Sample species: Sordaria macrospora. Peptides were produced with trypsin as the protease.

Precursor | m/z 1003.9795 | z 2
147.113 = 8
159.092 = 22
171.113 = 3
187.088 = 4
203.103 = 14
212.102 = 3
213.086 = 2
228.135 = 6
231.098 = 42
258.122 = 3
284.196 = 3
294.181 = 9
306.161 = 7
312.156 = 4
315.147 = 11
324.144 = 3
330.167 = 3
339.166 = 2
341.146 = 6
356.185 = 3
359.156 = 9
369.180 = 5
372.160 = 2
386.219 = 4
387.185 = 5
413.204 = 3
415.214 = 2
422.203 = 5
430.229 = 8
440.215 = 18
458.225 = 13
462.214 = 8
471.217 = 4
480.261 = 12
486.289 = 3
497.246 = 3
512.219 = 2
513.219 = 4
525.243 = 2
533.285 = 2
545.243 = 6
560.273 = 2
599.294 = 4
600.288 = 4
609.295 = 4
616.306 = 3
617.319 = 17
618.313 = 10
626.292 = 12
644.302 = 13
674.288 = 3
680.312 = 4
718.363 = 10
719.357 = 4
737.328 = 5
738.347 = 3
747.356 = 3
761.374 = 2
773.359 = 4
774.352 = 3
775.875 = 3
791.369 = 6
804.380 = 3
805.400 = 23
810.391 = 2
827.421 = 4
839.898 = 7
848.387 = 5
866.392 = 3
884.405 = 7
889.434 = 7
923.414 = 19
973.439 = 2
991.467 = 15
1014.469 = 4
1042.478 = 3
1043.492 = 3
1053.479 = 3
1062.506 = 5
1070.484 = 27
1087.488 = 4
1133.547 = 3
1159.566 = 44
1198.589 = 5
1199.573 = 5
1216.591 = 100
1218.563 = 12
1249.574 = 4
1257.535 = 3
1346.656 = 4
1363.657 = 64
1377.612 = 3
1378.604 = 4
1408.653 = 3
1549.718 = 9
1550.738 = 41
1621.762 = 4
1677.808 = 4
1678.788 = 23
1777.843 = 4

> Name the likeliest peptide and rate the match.
TEVGAWFGPAWSTHWFK - 99%

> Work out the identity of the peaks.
{"1216.59": "y10", "1363.66": "y11", "1159.57": "y9", "231.10": "b2", "805.40": "y6", "159.09": "W immonium", "440.22": "b5-H2O", "617.32": "y4", "991.47": "y7", "203.10": "a2", "644.30": "b6", "458.23": "b5", "480.26": "y3", "626.29": "b6-H2O", "315.15": "GAW internal", "718.36": "y5", "294.18": "y2", "1549.72": "y12", "462.21": "GAWF internal", "430.23": "a5", "147.11": "y1", "228.14": "VGA internal", "791.37": "b7", "387.19": "b4", "1199.57": "y10-NH3", "1198.59": "y10-H2O", "369.18": "b4-H2O", "1062.51": "y8", "848.39": "b8", "1677.81": "y14", "773.36": "b7-H2O", "312.16": "b3-H2O", "471.22": "HWF internal", "600.29": "y4-NH3", "680.31": "PAWSTH internal", "330.17": "b3", "324.14": "HW internal", "616.31": "a6", "258.12": "AW internal", "213.09": "b2-H2O"}

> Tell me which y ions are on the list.
y1, y2, y3, y4, y5, y6, y7, y8, y9, y10, y11, y12 and y14.

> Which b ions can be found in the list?
b2, b3, b4, b5, b6, b7 and b8.

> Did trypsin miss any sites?
Count: 0.